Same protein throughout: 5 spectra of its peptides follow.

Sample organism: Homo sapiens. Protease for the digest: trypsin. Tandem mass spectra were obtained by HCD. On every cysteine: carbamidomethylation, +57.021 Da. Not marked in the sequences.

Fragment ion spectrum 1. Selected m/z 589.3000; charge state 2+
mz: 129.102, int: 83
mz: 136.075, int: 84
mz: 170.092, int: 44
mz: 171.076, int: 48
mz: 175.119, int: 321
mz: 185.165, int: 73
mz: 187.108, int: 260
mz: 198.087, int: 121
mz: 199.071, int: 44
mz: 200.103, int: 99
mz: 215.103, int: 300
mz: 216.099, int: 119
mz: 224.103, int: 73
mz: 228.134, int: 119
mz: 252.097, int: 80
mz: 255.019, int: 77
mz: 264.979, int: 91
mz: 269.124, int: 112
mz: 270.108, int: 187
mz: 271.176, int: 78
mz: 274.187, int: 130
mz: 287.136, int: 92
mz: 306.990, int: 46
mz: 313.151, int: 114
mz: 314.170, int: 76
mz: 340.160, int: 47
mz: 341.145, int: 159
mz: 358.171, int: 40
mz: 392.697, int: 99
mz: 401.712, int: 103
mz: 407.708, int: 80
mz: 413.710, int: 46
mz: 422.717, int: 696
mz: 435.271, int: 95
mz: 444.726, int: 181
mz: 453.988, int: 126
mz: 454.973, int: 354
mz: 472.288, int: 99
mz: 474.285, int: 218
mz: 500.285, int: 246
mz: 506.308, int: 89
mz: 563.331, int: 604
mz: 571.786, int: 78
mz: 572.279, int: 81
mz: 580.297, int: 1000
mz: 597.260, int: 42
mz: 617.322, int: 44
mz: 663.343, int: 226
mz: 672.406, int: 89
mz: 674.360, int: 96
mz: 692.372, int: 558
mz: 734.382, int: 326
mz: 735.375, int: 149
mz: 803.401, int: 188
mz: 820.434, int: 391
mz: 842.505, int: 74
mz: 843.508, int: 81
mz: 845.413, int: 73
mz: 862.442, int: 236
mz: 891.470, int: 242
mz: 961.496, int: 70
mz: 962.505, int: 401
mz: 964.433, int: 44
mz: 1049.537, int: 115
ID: QSAAQQ[Deamidated]GAFLR [0.99]
Fragment ions:
175.119: y1
198.087: b2-H2O
199.071: b2-NH3
200.103: internal-AQ
216.099: b2
269.124: b3-H2O
270.108: b3-NH3
271.176: y2-NH3
287.136: b3
340.160: b4-H2O
341.145: b4-NH3
358.171: b4
435.271: y3
506.308: y4
563.331: y5
580.297: precursor-H2O^2
597.260: b6-H2O
692.372: y6
803.401: y7-NH3
820.434: y7
891.470: y8
962.505: y9
1049.537: y10

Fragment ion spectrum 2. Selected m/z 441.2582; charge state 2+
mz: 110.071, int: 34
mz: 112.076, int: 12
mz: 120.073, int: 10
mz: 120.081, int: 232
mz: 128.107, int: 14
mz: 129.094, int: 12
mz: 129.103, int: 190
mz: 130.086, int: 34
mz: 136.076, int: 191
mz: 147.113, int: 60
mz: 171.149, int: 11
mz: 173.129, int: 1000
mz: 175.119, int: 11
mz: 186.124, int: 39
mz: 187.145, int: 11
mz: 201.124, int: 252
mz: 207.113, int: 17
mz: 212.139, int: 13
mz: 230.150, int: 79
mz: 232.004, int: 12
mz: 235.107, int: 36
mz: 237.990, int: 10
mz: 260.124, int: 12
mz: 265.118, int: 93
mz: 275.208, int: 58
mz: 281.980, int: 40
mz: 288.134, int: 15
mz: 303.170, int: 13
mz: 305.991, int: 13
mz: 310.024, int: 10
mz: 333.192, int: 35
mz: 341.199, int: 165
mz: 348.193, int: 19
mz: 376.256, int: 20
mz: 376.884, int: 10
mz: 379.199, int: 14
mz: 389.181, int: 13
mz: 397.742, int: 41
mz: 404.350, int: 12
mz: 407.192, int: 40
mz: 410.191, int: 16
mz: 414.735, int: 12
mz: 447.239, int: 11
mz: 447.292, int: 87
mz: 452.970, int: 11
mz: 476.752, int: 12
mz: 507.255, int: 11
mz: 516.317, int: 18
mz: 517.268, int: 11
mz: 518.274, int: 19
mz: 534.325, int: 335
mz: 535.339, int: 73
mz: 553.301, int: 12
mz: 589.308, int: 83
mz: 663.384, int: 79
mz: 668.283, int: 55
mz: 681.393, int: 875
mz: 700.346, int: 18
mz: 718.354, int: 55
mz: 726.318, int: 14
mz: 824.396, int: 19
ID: SLFSATKK [0.99]
Fragment ions:
120.081: imm F
129.103: y1-H2O
130.086: y1-NH3
147.113: y1
173.129: a2
201.124: b2
207.113: internal-FS-CO
212.139: internal-TK-H2O
230.150: internal-TK
235.107: internal-FS
260.124: internal-SAT
275.208: y2
341.199: y6^2
348.193: b3
376.256: y3
397.742: y7^2
407.192: internal-FSAT
447.292: y4
516.317: y5-H2O
534.325: y5
663.384: y6-H2O
681.393: y6

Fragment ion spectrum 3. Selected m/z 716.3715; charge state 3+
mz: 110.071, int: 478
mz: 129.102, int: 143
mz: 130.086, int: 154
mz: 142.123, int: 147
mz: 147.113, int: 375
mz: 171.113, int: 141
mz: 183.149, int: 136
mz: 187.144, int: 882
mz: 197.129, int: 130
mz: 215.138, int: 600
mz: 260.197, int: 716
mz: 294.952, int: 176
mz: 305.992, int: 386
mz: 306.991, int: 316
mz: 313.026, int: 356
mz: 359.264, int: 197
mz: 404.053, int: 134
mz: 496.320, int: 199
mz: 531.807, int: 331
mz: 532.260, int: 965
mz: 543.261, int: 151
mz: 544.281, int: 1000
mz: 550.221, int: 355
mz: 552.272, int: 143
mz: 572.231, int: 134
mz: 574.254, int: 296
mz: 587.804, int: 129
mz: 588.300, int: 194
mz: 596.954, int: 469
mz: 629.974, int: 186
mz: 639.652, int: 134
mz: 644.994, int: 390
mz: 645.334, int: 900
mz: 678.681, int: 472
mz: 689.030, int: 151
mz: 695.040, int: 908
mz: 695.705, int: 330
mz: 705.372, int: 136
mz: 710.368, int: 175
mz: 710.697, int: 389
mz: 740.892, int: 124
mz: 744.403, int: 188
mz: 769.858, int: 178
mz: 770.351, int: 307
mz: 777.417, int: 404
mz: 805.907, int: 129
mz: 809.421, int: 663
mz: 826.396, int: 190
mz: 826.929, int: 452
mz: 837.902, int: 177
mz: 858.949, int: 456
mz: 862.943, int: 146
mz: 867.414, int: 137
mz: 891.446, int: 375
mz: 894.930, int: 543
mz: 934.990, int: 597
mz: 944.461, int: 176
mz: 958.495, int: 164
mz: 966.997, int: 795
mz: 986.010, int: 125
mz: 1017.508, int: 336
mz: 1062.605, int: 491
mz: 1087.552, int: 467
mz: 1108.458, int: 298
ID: LTSEVHM[Oxidation]RDPNNQLHVIK [0.99]
Fragment ions:
110.071: imm H
129.102: y1-H2O
130.086: y1-NH3
147.113: y1
187.144: a2
197.129: b2-H2O
215.138: b2
260.197: y2
359.264: y3
496.320: y4
531.807: y9^2
543.261: b9^2
644.994: y16^3
678.681: y17^3
695.040: precursor-CH4SO^3
710.368: precursor-H2O^3
710.697: precursor-NH3^3
740.892: y12^2
769.858: b13^2
777.417: y13-CH4SO^2
809.421: y13^2
826.396: b14^2
858.949: y14^2
894.930: b15^2
934.990: y16-CH4SO^2
944.461: b16^2
958.495: y16-NH3^2
966.997: y16^2
1017.508: y17^2
1062.605: y9

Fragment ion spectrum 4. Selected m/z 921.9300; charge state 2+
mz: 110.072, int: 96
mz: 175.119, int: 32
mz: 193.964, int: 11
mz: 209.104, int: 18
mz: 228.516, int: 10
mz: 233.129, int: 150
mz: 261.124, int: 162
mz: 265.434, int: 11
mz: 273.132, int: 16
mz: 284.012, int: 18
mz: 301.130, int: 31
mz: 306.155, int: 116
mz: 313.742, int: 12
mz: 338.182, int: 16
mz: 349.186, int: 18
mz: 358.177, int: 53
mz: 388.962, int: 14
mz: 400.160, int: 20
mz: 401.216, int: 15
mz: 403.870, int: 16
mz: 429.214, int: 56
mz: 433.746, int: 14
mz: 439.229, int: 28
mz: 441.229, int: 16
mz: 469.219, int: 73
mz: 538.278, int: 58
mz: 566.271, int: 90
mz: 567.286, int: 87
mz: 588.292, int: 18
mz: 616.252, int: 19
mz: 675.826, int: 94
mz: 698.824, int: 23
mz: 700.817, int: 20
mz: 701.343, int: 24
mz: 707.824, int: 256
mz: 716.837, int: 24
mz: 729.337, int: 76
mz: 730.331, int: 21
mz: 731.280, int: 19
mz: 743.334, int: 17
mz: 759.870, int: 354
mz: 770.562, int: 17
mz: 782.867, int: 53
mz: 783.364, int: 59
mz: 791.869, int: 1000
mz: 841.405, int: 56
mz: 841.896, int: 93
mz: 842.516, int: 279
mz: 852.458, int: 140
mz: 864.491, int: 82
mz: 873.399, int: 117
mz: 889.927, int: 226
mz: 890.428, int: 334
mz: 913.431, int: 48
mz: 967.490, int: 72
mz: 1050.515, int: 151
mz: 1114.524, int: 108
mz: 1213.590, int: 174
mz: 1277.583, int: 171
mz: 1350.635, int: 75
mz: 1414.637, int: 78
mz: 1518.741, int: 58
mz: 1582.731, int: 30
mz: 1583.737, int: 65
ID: PYPAHYM[Oxidation]DTAIQTYR [0.99]
Fragment ions:
110.072: imm H
175.119: y1
209.104: internal-AH
233.129: a2
261.124: b2
273.132: internal-HY-CO
301.130: internal-HY
306.155: internal-PAH
338.182: y2
358.177: b3
401.216: a4
429.214: b4
439.229: y3
469.219: internal-YPAH
538.278: a5
566.271: b5
567.286: y4
616.252: internal-PAHYM[Oxidation]
675.826: y11-CH4SO^2
698.824: y11-H2O^2
701.343: a6
707.824: y11^2
729.337: b6
731.280: internal-PAHYM[Oxidation]D
759.870: y13-CH4SO^2
782.867: y13-H2O^2
783.364: y13-NH3^2
791.869: y13^2
841.405: y14-CH4SO^2
852.458: y7
873.399: y14^2
889.927: precursor-CH4SO^2
890.428: precursor-CH4SO^2 M+1
967.490: y8
1050.515: y9-CH4SO
1114.524: y9
1213.590: y10-CH4SO
1277.583: y10
1350.635: y11-CH4SO
1414.637: y11
1518.741: y13-CH4SO
1582.731: y13

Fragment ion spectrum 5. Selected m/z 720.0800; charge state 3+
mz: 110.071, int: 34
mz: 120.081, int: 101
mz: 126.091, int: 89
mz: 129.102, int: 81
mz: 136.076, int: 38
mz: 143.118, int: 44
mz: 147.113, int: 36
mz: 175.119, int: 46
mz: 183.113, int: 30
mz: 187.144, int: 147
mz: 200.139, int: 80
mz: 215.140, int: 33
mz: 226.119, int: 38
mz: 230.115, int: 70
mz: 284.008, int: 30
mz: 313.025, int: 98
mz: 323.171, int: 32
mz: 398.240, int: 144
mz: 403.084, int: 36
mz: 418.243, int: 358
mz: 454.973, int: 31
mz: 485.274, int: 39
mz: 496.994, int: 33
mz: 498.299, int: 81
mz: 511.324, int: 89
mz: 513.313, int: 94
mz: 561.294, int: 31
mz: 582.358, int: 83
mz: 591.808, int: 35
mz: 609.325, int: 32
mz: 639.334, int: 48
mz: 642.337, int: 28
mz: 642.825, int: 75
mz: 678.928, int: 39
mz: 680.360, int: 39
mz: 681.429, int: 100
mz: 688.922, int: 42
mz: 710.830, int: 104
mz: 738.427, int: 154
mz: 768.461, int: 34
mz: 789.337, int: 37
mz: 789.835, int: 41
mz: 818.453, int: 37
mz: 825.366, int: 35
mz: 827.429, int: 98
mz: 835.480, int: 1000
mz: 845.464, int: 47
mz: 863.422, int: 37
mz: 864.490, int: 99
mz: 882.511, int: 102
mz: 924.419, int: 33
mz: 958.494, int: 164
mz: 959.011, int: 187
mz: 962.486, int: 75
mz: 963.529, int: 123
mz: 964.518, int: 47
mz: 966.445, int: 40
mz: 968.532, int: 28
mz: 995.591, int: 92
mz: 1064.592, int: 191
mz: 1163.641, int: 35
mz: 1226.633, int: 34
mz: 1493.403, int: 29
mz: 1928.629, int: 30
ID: [Acetyl]-NLKIAVSNIVTQPPQPGAIR [0.99]
Fragment ions:
175.119: y1
226.119: internal-QP
230.115: internal-TQ
323.171: internal-QPP
398.240: b3
418.243: y8^2
498.299: b9^2
511.324: b4
513.313: y5
582.358: b5
681.429: b6
738.427: y7
768.461: b7
818.453: y8-NH3
835.480: y8
864.490: b8-H2O
882.511: b8
963.529: y9
995.591: b9
1064.592: y10
1163.641: y11

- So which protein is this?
  Trafficking protein particle complex subunit 8 (TRAPPC8, Q9Y2L5).

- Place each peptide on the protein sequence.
  LTSEVHMRDPNNQLHVIK (49-66), NLKIAVSNIVTQPPQPGAIR (67-86), SLFSATKK (384-391), PYPAHYMDTAIQTYR (479-493), QSAAQQGAFLR (634-644).

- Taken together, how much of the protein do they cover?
  5% of the protein: 72 of 1435 residues.